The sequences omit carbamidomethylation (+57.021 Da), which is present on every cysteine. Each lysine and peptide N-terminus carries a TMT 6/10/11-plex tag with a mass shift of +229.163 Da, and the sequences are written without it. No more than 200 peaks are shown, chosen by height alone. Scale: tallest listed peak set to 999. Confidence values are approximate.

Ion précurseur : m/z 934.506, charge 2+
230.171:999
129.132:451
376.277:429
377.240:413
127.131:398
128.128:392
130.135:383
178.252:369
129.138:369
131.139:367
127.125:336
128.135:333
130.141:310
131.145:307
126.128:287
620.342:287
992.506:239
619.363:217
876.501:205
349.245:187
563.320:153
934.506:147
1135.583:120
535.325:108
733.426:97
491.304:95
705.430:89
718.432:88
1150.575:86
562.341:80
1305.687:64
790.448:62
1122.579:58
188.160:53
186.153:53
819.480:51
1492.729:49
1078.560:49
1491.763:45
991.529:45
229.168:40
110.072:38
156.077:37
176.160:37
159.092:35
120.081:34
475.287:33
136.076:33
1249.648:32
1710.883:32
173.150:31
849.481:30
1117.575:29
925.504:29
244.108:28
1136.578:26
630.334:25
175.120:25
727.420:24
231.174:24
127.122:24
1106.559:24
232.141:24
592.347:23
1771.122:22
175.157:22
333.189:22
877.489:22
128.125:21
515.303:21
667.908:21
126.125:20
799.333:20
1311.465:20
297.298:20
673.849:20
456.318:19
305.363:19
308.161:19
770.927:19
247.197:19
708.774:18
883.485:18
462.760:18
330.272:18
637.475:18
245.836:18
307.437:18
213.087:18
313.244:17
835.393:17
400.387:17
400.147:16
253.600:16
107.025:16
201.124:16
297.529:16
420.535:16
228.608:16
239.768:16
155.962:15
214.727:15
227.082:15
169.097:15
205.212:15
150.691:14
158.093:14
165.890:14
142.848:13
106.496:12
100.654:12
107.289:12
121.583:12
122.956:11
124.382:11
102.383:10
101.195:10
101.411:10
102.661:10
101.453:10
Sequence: FWGLGSDGTVGAN(deam)K
Conf.: secure
Next best: nothing close
PTMs: deamidation on N13
Formula: C79[13C]8H132N18[15N]2O25
Calculated mass: 1866.9882 Da
Intensity explained: 83%
Annotated peaks: y1 (376.277); y2 (491.304); y3 (562.341); y4 (619.363); y5 (718.432); y6 (819.480); y7 (876.501); y8 (991.529); y9 (1078.560); y10 (1135.583); y12 (1305.687); y13 (1491.763); b1 (377.240); b2 (563.320); b3 (620.342); b4 (733.426); b5 (790.448); b7 (992.506); b9 (1150.575); b10 (1249.648); b13 (1492.729); y10-H2O (1117.575); a1 (349.245); a2 (535.325); a3 (592.347); a4 (705.430); a9 (1122.579); parent-H2O++ (925.504); parent++ (934.506); TV internal (201.124); WG internal (244.108); Imm-F (120.081); Imm-W (159.092); whole tag (230.171); reporter ion (126.125); reporter ion (126.128); reporter ion (127.122); reporter ion (127.125); reporter ion (127.131); reporter ion (128.125); reporter ion (128.128); reporter ion (128.135); reporter ion (129.132); reporter ion (129.138); reporter ion (130.135); reporter ion (130.141); reporter ion (131.139); reporter ion (131.145); whole tag isotope (231.174); y10 isotope (1136.578)

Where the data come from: The sample was sourced from Desulfitobacterium hafniense DCB-2. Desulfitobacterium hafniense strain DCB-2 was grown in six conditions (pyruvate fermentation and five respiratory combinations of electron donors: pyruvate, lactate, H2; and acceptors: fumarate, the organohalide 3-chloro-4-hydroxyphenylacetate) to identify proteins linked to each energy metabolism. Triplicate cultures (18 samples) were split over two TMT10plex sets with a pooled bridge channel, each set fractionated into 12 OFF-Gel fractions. Experimental condition: strain: DCB-2; material: cells; extract: OFF-Gel peptide fraction; fraction: 01. Peptides were generated by digestion with trypsin. The instrument in this experiment was Orbitrap Fusion Lumos; ions were fragmented by HCD.